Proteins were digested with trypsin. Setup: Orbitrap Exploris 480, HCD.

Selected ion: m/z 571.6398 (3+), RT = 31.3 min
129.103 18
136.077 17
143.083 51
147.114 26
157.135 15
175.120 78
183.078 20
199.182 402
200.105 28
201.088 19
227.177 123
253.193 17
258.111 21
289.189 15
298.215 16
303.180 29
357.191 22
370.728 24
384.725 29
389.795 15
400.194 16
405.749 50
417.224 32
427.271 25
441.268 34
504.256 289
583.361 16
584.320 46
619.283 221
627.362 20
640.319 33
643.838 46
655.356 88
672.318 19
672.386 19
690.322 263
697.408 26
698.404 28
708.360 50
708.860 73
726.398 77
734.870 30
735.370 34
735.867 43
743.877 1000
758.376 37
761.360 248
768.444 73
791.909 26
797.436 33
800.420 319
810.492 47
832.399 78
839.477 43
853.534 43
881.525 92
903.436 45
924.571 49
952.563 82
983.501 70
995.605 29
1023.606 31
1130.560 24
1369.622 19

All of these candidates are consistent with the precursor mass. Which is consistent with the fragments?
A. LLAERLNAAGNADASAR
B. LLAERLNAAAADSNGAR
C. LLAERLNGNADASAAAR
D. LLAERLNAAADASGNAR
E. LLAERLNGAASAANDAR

B, which is LLAERLNAAAADSNGAR. Matched b and y ions by option: 18 for A, 23 for B, 13 for C, 21 for D and 13 for E.

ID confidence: 99%
Labelled peaks:
143.083	internal AA
175.120	y1+
183.078	internal AE-H2O
199.182	a2+
201.088	internal AE
227.177	b2+
258.111	internal AAD
298.215	b3+
303.180	y3+
357.191	internal AER
400.194	y4-NH3+
405.749	b7++
417.224	y4+
441.268	b8++
504.256	y5+
583.361	b5+
619.283	y6+
643.838	y13++
672.318	y7-H2O+
690.322	y7+
708.360	y14++
708.860	y14++ M+1
734.870	y15-H2O++
735.370	y15-NH3++
735.867	y15-NH3++ M+1
743.877	y15++
761.360	y8+
791.909	y16-NH3++
800.420	y16++
810.492	b7+
832.399	y9+
853.534	a8+
881.525	b8+
903.436	y10+
924.571	a9+
952.563	b9+
995.605	a10+
1023.606	b10+
1130.560	y12+